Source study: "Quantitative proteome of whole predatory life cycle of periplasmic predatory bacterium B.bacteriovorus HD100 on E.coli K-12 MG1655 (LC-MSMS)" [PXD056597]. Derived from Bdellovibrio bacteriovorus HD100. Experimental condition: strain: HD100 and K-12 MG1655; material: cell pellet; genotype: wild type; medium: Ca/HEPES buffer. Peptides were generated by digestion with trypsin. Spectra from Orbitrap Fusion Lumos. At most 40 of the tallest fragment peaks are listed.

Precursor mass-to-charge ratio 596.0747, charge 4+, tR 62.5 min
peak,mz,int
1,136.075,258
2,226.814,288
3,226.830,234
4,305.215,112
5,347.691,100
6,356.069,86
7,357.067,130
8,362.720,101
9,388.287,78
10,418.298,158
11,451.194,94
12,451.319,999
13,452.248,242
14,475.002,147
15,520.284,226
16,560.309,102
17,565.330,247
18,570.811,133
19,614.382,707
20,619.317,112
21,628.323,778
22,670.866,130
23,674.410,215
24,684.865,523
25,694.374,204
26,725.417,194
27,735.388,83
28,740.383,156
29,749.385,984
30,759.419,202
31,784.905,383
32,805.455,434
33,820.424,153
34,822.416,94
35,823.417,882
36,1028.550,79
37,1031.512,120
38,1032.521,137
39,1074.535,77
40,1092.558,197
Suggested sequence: [TMTpro]-LQQMPHTDLEAAQYK[TMTpro] [secure, 99%]
Modified residues: a TMTpro tag on the N-terminus and a TMTpro tag on K15 | Elemental formula: C93[13C]14H171N23[15N]4O31S | Mass error: -0.4 ppm | Intensity explained: 61% | Backbone bonds with an ion: 12 of 14 | Source protein: Outer membrane lipoprotein BamD-like domain-containing protein (Bd0006, Q6MRR6) | Residues: 122-136 | Measured neutral mass: 2380.270 Da | Residues the ladder does not order: P5-H6
What each peak is:
451.319: y1 +K[TMTpro]
614.382: y2 +Y
418.298: b1 +[TMTpro]-L
674.410: b3 +QQ
805.455: b4 +M
520.284: b6++ +PH
570.811: b7++ +T
628.323: b8++ +D
684.865: b9++ +L
749.385: b10++ +E
784.905: b11++ +A
820.424: b12++ +A
725.417: y3-NH3
619.317: b8-H2O++
451.194: int PHTD
136.075: Y immonium
305.215: intact tag